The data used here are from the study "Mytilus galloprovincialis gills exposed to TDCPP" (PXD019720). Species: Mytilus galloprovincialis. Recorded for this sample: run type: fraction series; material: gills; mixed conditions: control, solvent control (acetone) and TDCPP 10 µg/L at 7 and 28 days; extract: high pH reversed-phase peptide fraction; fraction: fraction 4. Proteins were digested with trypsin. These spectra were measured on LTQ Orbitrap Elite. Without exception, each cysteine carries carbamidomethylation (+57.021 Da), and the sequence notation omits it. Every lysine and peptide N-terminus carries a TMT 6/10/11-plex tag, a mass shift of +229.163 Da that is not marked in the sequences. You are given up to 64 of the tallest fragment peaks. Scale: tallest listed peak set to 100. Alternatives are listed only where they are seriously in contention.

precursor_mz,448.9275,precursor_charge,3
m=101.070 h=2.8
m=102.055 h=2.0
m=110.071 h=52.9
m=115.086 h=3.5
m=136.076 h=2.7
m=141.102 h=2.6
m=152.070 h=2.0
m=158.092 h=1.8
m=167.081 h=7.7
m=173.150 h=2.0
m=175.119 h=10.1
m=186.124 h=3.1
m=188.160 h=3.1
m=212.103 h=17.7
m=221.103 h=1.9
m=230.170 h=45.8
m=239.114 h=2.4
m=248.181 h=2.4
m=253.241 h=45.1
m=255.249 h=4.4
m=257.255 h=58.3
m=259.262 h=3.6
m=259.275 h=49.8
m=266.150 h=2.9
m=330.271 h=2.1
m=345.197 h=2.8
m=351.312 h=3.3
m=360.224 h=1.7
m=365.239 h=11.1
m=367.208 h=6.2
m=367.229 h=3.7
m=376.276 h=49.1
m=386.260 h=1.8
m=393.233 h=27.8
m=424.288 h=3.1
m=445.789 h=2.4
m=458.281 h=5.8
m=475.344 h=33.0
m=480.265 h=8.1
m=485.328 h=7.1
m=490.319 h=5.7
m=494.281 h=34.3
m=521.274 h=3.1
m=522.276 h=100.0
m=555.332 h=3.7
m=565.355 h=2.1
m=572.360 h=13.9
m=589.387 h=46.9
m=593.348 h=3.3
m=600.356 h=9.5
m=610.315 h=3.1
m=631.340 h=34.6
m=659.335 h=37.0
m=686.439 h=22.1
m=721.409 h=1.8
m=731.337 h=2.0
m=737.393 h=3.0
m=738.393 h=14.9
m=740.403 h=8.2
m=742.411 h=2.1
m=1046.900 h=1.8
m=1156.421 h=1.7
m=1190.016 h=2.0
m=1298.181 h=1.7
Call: YEHPNVK
Confidence in the match: 99%
Modified residues: only the fixed ones; Molecular formula: C56[13C]8H99N13[15N]2O16; Calculated mass: 1343.7603 Da; Precursor error: +0.3 ppm; Share of listed intensity explained: 62%; Bonds covered: 6 of 6; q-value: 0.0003
Fragment ions: 376.276 (y1); 475.344 (y2); 589.387 (y3); 686.439 (y4); 393.233 (b1); 522.276 (b2); 659.335 (b3); 572.360 (y3-17); 365.239 (a1); 494.281 (a2); 631.340 (a3); 212.103 (internal PN); 102.055 (Imm-E); 110.071 (Imm-H); 136.076 (Imm-Y); 230.170 (tag ion)